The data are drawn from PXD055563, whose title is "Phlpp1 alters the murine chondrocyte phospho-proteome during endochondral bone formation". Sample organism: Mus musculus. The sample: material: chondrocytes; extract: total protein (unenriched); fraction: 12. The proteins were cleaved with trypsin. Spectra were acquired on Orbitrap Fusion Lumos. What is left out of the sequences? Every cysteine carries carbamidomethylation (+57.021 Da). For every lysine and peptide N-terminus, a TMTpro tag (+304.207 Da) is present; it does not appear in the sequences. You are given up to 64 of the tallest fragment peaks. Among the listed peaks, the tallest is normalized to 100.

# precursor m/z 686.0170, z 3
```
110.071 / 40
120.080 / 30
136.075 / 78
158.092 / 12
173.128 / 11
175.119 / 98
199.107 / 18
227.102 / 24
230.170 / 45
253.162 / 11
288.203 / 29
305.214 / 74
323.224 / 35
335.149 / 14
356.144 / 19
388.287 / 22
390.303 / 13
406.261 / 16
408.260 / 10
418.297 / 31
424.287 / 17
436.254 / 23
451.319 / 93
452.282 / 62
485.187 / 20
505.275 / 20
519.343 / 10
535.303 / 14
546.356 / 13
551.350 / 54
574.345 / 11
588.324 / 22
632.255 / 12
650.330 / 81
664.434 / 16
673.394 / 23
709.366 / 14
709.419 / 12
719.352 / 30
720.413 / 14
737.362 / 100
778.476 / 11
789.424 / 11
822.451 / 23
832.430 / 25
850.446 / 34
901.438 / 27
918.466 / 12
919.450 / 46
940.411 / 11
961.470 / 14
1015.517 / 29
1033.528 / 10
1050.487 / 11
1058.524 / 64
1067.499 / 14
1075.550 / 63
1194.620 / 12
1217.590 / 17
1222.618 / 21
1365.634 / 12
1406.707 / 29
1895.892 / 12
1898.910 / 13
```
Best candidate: TEDSLMPEEEFLRR 99%
Formula: C82[13C]7H143N21[15N]2O30S | Mass error: +1.2 ppm | Explained intensity: 44% | Backbone bonds with an ion: 8 of 13 | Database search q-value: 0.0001 | Taxon: Mus musculus | Residues the ladder does not order: P7-E9, E10-R13
Fragment ions: {"175.119": "y1", "720.413": "y5", "1075.550": "y8", "1406.707": "y11", "406.261": "b1", "535.303": "b2", "650.330": "b3", "737.362": "b4", "850.446": "b5", "158.092": "y1-NH3", "574.345": "y4-NH3", "961.470": "y7-NH3", "1058.524": "y8-NH3", "719.352": "b4-H2O", "832.430": "b5-H2O", "709.366": "a4", "822.451": "a5", "356.144": "int PEE", "485.187": "int PEEE", "632.255": "int PEEEF", "120.080": "imm(F)", "305.214": "tag ion"}